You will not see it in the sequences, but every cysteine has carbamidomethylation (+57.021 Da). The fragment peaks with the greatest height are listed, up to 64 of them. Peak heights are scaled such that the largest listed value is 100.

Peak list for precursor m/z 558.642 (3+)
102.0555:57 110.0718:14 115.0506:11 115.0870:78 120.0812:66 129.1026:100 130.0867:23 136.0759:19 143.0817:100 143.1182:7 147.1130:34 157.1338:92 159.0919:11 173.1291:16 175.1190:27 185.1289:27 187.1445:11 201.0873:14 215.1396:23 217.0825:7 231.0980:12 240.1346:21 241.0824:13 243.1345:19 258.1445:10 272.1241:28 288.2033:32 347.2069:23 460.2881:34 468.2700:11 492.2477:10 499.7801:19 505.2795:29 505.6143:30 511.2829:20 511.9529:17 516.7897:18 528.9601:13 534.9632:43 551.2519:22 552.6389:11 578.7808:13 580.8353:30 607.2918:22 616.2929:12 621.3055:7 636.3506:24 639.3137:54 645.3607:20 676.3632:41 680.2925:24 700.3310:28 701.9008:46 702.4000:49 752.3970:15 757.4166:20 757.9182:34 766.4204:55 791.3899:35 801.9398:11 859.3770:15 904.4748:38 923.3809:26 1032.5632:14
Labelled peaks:
175.12  y1
347.21  y3
460.29  y4
676.36  y6
791.39  y7
904.47  y8
1032.56  y9
516.79  y9^2
580.84  y10^2
645.36  y11^2
701.90  y12^2
468.27  y12^3
766.42  y13^2
511.28  y13^3
801.94  y14^2
534.96  y14^3
143.08  b2
272.12  b3
499.78  b9^2
636.35  y11-18^2
757.42  y13-18^2
115.09  a2
552.64  parent-18^3
102.06  immonium E
702.40  y12^2 M+1
757.92  y13-18^2 M+1
Proposed peptides:
1) AAELEKKLDSELTAR	high
Mods: none | Molecular formula: C71H124N20O26 | Theoretical neutral mass: 1672.8996 Da | Share of listed intensity explained: 49% | Bonds covered: 12 of 14 | Organism: Homo sapiens | Precursor neutral mass: 1672.904 Da
Probably co-isolated: KTDFFIGGEEGM(+15.99)AEK, 3+, precursor 558.93. Ions: y1 147.11, b4 492.25, y5 551.25, b5 639.31, y6 680.29, b6 752.40, y9 923.38

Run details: Origin (species): Homo sapiens. Sample conditions: strain: K562; material: cytoplasmic fraction; extract: total protein; method: nanoLC-MS/MS Q Exactive Plus, data-dependent. Digestion protease: trypsin. MS/MS fragmentation: HCD.